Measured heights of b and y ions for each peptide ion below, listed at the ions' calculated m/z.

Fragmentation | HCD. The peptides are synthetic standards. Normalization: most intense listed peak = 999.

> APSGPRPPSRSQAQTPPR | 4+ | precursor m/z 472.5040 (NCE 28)
169.097;45 <b2>
175.119;5 <y1>
256.129;8 <b3>
272.172;5 <y2>
283.656;3 <b6++>
369.224;27 <y3>
399.217;3 <y7++>
441.237;6 <y12+++>
470.272;15 <y4>
473.248;43 <b14+++>
506.931;3 <b15+++>
525.622;34 <y14+++>
539.281;6 <b16+++>
544.629;148 <y15+++>
564.299;5 <y10++>
573.640;999 <y16+++>
598.331;5 <y5>
605.991;422 <y17+++>
609.821;4 <b12++>
612.826;6 <y11++>
661.352;30 <y12++>
669.368;3 <y6>
709.368;3 <b14++>

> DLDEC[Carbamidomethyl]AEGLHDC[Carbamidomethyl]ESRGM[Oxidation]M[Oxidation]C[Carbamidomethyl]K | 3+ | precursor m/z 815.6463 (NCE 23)
229.118;12 <b2>
344.145;14 <b3>
473.188;5 <b4>
595.725;8 <y9++>
633.218;3 <b5>
653.238;5 <y10++>
721.768;12 <y11++>
806.820;38 <y13++>
816.301;999 <b14++>
871.342;18 <y14++>
906.860;23 <y15++>
986.876;35 <y16++>
1051.397;13 <y17++>
1108.910;30 <y18++>

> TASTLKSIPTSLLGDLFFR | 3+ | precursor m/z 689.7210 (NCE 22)
175.119;83 <y1>
322.187;52 <y2>
434.240;87 <y7++>
469.256;103 <y3>
490.782;30 <y8++>
544.303;96 <b11++>
582.340;78 <y4>
600.845;410 <b12++>
602.351;37 <b6>
633.348;39 <y11++>
657.387;283 <b13++>
685.898;59 <b14++>
689.383;420 <b7>
689.890;674 <y12++>
697.367;131 <y5>
754.388;999 <y6>
797.454;69 <y14++>
799.954;33 <b16++>
867.472;331 <y7>
980.556;35 <y8>
1000.567;34 <b10>
1087.599;86 <b11>
1200.683;148 <b12>

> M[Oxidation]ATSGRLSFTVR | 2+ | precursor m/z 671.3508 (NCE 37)
175.119;999 <y1>
219.080;168 <b2>
274.187;83 <y2>
320.127;22 <b3>
375.235;65 <y3>
468.275;128 <y8++>
511.791;227 <y9++>
522.303;80 <y4>
562.315;47 <y10++>
597.833;439 <y11++>
609.336;293 <y5>
722.420;350 <y6>
820.398;28 <b8>
967.467;38 <b9>
1068.514;29 <b10>
1167.583;19 <b11>

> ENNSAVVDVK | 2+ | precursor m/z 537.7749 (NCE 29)
147.113;361 <y1>
244.093;284 <b2>
246.181;976 <y2>
358.136;60 <b3>
361.208;677 <y3>
445.168;40 <b4>
460.277;925 <y4>
516.205;16 <b5>
559.345;999 <y5>
615.273;14 <b6>
630.382;840 <y6>
717.414;633 <y7>
831.457;511 <y8>
945.500;35 <y9>

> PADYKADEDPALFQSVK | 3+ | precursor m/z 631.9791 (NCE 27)
147.113;118 <y1>
169.097;243 <b2>
246.181;46 <y2>
284.124;138 <b3>
304.674;15 <y5++>
323.663;10 <b6++>
333.213;97 <y3>
361.216;22 <y6++>
381.177;137 <b7++>
445.261;966 <y8++>
445.698;115 <b8++>
447.187;67 <b4>
461.272;107 <y4>
502.774;42 <y9++>
503.212;999 <b9++>
551.738;191 <b10++>
567.295;12 <y10++>
575.282;70 <b5>
587.257;448 <b11++>
608.340;536 <y5>
643.799;148 <b12++>
646.320;50 <b6>
717.333;24 <b13++>
721.424;485 <y6>
724.375;47 <y13++>
761.346;48 <b7>
781.362;18 <b14++>
792.461;261 <y7>
805.907;100 <y14++>
824.878;25 <b15++>
863.420;325 <y15++>
889.514;686 <y8>
898.939;325 <y16++>
1004.541;84 <y9>
1005.416;334 <b9>
1133.584;46 <y10>
1173.506;63 <b11>
1248.611;39 <y11>
1286.590;26 <b12>
1319.648;44 <y12>

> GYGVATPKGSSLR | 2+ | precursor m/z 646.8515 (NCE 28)
175.119;76 <y1>
221.092;90 <b2>
278.114;298 <b3>
372.722;87 <y7++>
377.182;122 <b4>
423.246;105 <y8++>
448.219;62 <b5>
458.764;121 <y9++>
503.254;16 <b11++>
508.298;118 <y10++>
519.289;113 <y5>
536.809;414 <y11++>
549.267;109 <b6>
618.341;57 <y12++>
646.320;974 <b7>
744.436;999 <y7>
845.484;389 <y8>
916.521;650 <y9>
918.468;11 <b10>
1015.589;24 <y10>
1072.611;112 <y11>
1118.584;17 <b12>

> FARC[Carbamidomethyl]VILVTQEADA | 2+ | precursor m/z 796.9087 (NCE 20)
205.082;51 <y2>
219.113;5 <b2>
276.119;48 <y3>
375.214;21 <b3>
405.162;106 <y4>
430.744;18 <b7++>
480.278;52 <b8++>
530.802;31 <b9++>
533.220;98 <y5>
535.245;6 <b4>
594.832;80 <b10++>
634.268;501 <y6>
659.353;360 <b11++>
687.856;6 <y12++>
694.871;167 <b12++>
733.336;123 <y7>
747.397;325 <b6>
752.385;236 <b13++>
846.420;122 <y8>
860.481;306 <b7>
959.549;999 <b8>
1060.597;186 <b9>
1188.656;118 <b10>
1218.604;8 <y11>
1317.698;69 <b11>
1388.735;21 <b12>

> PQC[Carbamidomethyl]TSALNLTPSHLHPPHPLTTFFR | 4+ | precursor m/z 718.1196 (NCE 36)
175.119;186 <y1>
226.119;309 <b2>
386.149;110 <b3>
441.248;37 <y7++>
509.777;86 <y8++>
558.303;50 <y9++>
570.303;31 <y4>
574.229;48 <b5>
595.318;28 <y15+++>
606.830;339 <y10++>
629.000;44 <y16+++>
645.266;185 <b6>
671.351;104 <y5>
675.359;95 <y11++>
758.350;124 <b7>
784.435;42 <y6>
843.947;47 <y14++>
872.393;159 <b8>
881.488;393 <y7>
892.473;251 <y15++>
1018.547;45 <y8>
1056.561;43 <y18++>
1115.600;163 <y9>
1212.652;999 <y10>
1349.711;185 <y11>

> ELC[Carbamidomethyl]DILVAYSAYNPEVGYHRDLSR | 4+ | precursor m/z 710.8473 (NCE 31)
175.119;126 <y1>
243.134;122 <b2>
375.235;153 <y3>
403.165;41 <b3>
443.562;124 <y11+++>
490.262;40 <y4>
502.257;136 <y8++>
518.192;94 <b4>
551.791;88 <y9++>
616.313;105 <y10++>
631.276;190 <b5>
664.839;999 <y11++>
721.860;488 <y12++>
737.371;38 <y19+++>
744.360;286 <b6>
803.392;797 <y13++>
838.911;540 <y14++>
843.428;199 <b7>
882.427;906 <y15++>
904.446;88 <y23+++>
914.465;161 <b8>
963.958;460 <y16++>
999.477;380 <y17++>
1049.011;68 <y18++>

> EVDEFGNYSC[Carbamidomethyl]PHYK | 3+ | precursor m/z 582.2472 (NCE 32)
147.113;261 <y1>
229.118;68 <b2>
272.648;41 <y4++>
310.176;307 <y2>
447.235;204 <y3>
477.711;67 <y7++>
534.732;67 <y8++>
544.288;765 <y4>
563.243;226 <y9++>
636.777;337 <y10++>
704.318;325 <y5>
758.812;50 <y12++>
791.350;999 <y6>
954.414;439 <y7>
1068.457;146 <y8>
1125.478;358 <y9>
1272.547;142 <y10>

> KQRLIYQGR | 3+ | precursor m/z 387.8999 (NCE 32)
175.119;778 <y1>
232.140;97 <y2>
360.199;182 <y3>
453.269;52 <y7++>
517.299;999 <y8++>
523.262;393 <y4>
636.346;82 <y5>
749.430;103 <y6>

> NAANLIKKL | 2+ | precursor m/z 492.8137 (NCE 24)
132.102;88 <y1>
186.087;635 <b2>
257.124;277 <b3>
260.197;288 <y2>
371.167;129 <b4>
388.292;241 <y3>
400.274;229 <y7++>
427.266;272 <b8++>
435.792;381 <y8++>
501.376;204 <y4>
614.460;146 <y5>
725.430;61 <b7>
728.503;558 <y6>
799.540;999 <y7>
853.525;72 <b8>
870.577;74 <y8>